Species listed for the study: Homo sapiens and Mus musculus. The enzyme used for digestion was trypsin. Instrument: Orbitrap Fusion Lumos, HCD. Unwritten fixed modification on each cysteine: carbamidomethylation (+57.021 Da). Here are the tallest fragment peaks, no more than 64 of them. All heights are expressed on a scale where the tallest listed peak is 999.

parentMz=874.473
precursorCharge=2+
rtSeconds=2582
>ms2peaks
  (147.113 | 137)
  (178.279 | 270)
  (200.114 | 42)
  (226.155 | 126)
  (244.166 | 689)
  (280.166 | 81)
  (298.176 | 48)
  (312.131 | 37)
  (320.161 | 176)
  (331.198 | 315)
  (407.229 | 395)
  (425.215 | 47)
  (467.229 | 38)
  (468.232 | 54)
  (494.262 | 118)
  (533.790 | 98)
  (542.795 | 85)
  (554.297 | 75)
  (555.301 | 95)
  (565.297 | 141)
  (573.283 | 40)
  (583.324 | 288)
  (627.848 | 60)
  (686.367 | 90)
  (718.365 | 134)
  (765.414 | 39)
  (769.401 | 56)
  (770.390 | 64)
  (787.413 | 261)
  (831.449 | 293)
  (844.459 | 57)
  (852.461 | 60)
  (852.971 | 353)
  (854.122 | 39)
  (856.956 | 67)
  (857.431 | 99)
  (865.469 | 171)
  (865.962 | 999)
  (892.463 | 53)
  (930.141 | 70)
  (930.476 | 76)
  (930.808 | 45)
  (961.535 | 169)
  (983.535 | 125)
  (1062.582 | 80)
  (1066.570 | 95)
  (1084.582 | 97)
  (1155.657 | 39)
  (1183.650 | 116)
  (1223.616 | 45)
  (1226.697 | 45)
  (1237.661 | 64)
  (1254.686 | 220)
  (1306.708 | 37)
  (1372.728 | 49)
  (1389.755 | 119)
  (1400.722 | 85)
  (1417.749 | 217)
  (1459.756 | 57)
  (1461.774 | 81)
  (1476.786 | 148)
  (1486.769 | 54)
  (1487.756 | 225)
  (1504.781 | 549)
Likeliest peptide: (+43.01)-REIMLTPVTVAYSPK
ID confidence: uncertain, 50%
Neutral mass: 1746.931 Da
Ions assigned:
* 147.11 = y1
* 200.11 = b1
* 226.16 = y2-H2O
* 244.17 = y2
* 280.17 = internal TPV-H2O
* 298.18 = internal TPV
* 312.13 = b2-NH3
* 331.20 = y3
* 425.22 = b3-NH3
* 494.26 = y4
* 533.79 = b9-H2O^2
* 542.80 = b9^2
* 565.30 = y5
* 573.28 = b4
* 583.32 = b10-H2O^2
* 627.85 = b11^2
* 686.37 = b5
* 765.41 = y7
* 769.40 = b6-H2O
* 770.39 = b6-NH3
* 787.41 = b6
* 865.47 = precursor-H2O^2
* 865.96 = precursor-NH3^2
* 961.54 = y9
* 983.54 = b8
* 1062.58 = y10
* 1066.57 = b9-H2O
* 1084.58 = b9
* 1155.66 = a10
* 1183.65 = b10
* 1226.70 = a11
* 1237.66 = b11-NH3
* 1254.69 = b11
* 1306.71 = y12
* 1389.76 = a12
* 1400.72 = b12-NH3
* 1417.75 = b12
* 1476.79 = a13
* 1486.77 = b13-H2O
* 1487.76 = b13-NH3
* 1504.78 = b13